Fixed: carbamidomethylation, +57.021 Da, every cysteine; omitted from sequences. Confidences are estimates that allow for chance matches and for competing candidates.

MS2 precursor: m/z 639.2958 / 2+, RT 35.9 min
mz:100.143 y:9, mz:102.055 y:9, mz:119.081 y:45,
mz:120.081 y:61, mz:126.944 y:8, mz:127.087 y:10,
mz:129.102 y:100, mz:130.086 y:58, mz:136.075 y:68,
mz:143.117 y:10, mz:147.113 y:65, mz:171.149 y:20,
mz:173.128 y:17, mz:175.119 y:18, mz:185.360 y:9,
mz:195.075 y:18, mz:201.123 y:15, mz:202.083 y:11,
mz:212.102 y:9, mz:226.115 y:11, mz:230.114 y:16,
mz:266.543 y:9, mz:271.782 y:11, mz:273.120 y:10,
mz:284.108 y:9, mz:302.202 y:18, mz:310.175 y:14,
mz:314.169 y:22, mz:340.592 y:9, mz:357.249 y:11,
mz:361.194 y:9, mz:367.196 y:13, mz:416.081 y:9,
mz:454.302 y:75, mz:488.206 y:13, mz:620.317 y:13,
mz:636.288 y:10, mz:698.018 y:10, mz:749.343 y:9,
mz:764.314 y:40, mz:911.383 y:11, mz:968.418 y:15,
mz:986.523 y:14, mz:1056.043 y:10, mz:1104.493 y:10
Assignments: y1 147.113 | y2 310.175 | y3 367.196 | b4 488.206 | b6 764.314 | b7 911.383 | b8 968.418 | y1-H2O 129.102 | y1-NH3 130.086 | E immonium 102.055 | F immonium 120.081 | Y immonium 136.075
Interpretation: SREDFEFGYK
Confidence: firm, 99%
Modified residues: none
Calculated monoisotopic mass: 1276.5724 Da
Cleavages seen: 5 of 9

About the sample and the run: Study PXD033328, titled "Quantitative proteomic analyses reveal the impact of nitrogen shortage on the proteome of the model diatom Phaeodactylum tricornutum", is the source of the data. Organism: Phaeodactylum tricornutum. Experimental condition: strain: Pt1 CCMP2561; material: cells; time: 7 days. The digesting enzyme was trypsin. Spectra from Q Exactive HF, fragmentation method HCD.